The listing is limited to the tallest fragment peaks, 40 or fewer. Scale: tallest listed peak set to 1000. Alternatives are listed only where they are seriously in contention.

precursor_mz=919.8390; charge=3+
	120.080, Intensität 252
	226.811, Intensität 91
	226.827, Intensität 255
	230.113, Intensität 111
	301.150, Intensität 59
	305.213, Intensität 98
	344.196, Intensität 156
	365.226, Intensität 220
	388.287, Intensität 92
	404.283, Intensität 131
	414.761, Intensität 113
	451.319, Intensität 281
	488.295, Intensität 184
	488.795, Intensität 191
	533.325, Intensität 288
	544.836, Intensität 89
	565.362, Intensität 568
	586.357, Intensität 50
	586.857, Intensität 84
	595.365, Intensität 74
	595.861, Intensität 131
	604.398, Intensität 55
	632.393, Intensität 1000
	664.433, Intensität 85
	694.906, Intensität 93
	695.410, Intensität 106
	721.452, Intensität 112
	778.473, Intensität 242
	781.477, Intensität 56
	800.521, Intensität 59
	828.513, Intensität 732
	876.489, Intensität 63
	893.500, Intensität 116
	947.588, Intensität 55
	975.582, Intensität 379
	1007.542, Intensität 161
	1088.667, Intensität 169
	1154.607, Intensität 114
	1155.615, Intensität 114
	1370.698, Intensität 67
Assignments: F immonium = 120.080, int. TQ = 230.113, int. TQA = 301.150, intact tag = 305.213, int. PVF = 344.196, b1 = 404.283, y1 = 451.319, b2 = 533.325, y2 = 565.362, a3 = 604.398, b3 = 632.393, y3 = 664.433, y4 = 721.452, y5 = 778.473, a5 = 800.521, b5 = 828.513, y6 = 893.500, a6 = 947.588, b6 = 975.582, y7 = 1007.542, b7 = 1088.667, y8 = 1154.607, y8 13C = 1155.615
Best hit: (tmtpro)-VEVPVFLTQASQFNDGGVNK(tmtpro) 0.99
PTMs: a TMTpro tag on the N-terminus and a TMTpro tag on K20
Elemental formula: C112[13C]14H199N27[15N]4O37
Precursor error: -1.5 ppm
Explained intensity: 73%
Backbone bonds with an ion: 14 of 19
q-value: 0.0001
From protein: Fused isobutyryl-CoA mutase (icmF, Q6MLZ8)
Protein positions: 373-392
Measured neutral mass: 2756.495 Da
Order taken from the database: P4-V5, T8-Q12

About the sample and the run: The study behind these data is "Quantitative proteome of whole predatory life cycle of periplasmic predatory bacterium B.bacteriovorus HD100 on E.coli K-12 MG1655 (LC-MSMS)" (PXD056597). The sample comes from Bdellovibrio bacteriovorus HD100. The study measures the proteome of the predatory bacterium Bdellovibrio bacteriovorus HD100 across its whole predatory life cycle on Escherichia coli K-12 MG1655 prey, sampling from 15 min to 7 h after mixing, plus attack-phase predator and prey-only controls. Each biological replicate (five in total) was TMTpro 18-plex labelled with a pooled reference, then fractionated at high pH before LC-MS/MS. The digesting enzyme was trypsin. Acquired on Orbitrap Fusion Lumos.